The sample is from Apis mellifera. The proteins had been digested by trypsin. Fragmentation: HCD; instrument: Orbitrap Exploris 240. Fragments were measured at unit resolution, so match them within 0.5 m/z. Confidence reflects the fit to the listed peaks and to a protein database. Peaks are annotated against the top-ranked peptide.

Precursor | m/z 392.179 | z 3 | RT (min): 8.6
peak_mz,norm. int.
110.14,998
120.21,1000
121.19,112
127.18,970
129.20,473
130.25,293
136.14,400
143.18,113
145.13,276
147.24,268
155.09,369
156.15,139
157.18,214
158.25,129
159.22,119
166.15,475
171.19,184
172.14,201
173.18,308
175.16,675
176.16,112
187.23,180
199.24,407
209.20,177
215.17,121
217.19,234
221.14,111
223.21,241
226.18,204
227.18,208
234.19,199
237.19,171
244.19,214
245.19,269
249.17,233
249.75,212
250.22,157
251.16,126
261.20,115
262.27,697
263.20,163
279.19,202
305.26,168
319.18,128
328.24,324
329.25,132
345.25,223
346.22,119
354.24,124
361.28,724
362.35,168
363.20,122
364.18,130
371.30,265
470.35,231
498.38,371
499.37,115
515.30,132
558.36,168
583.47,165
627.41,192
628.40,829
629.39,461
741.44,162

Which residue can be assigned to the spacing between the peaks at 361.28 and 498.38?
Between the peaks lies a gap of 137.10, matching histidine (H), for which the residue mass is 137.06.

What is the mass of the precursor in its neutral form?
1173.515 Da [(m/z − 1.00728) × 3].

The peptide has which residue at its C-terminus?
It is arginine (R).

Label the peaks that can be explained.
175.16: y1, 262.27: y2, 361.28: y3, 498.38: y4, 249.75: y4^2, 627.41: y5, 741.44: y6, 371.30: y6^2, 173.18: b2, 157.18: y1-18, 244.19: y2-18, 245.19: y2-17, 155.09: b2-18, 145.13: a2, 110.14: H immonium, 120.21: F immonium, 362.35: y3 iso1, 499.37: y4 iso1

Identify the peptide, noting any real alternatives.
DGNFNEHVSR, 0.99

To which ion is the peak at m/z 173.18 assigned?
It is b2 at m/z 173.18: the first 2 residues (DG), charge 1+.

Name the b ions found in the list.
b2.

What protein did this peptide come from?
OBP15 (677664, A0A8U1BZE2), residues 76 to 85.

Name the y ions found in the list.
y1, y2, y3, y4, y5 and y6.